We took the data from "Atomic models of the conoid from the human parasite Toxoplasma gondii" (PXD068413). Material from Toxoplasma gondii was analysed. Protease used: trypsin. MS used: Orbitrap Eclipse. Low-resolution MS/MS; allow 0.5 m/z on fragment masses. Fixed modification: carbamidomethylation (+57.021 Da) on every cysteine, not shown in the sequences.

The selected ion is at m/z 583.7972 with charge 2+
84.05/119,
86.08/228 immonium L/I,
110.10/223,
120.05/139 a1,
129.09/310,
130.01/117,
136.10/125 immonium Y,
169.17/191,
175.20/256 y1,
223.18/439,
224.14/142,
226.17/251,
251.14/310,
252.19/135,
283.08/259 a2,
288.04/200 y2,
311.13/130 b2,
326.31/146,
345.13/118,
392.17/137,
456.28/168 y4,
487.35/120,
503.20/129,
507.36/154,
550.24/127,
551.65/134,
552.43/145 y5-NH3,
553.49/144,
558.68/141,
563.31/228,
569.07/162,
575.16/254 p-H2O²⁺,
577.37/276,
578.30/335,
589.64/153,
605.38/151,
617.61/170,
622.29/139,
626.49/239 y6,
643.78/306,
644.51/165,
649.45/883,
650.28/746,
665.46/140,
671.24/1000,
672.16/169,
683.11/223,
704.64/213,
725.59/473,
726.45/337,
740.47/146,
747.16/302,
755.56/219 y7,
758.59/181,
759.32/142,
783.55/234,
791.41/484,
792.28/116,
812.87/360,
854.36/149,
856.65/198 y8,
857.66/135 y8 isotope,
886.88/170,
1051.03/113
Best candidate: M[+15.9949]YTEGLPALR
Estimated probability: 90%
Mods: oxidation on M1
Molecular formula: C51H83N13O16S
Calculated monoisotopic mass: 1165.5801 Da
Error: -0.3 ppm
Species: Toxoplasma gondii
Neutral mass: 1165.580 Da
Order not shown by the fragments: M1-Y2, G5-L6, P7-A8